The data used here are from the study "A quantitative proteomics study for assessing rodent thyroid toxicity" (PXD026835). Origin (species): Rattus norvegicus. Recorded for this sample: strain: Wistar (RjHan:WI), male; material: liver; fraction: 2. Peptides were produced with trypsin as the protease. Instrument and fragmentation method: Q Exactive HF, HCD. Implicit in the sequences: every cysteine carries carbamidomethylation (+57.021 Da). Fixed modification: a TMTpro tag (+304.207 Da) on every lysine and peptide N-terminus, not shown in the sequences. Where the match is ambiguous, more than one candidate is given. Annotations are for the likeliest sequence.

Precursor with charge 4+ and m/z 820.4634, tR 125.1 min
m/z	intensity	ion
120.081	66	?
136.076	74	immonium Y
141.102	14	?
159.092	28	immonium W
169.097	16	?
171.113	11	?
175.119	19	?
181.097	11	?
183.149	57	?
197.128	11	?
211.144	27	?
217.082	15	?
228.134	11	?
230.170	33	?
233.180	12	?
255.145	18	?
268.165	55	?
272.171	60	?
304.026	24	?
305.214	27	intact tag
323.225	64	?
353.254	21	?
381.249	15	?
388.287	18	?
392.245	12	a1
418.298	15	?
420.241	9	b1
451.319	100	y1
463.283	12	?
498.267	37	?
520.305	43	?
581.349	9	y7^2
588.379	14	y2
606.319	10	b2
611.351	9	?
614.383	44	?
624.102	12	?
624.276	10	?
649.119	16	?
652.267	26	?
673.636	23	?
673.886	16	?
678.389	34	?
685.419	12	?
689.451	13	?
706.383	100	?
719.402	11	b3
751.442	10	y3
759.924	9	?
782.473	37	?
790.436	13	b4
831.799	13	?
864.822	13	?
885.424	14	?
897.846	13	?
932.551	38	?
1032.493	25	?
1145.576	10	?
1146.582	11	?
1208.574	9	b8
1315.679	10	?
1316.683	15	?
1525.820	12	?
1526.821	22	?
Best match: DWLADTSDINILLTEIPTLVYHK, 85%
PTMs: only the fixed ones | Elemental formula: C139[13C]14H242N30[15N]4O44 | Calculated mass: 3277.8095 Da | Protein: Lysosomal acid lipase/cholesteryl ester hydrolase (Lipa, Q64194) | Precursor neutral mass: 3277.824 Da | Stretches of unproven order: D5-D8, I9-I16, P17-V20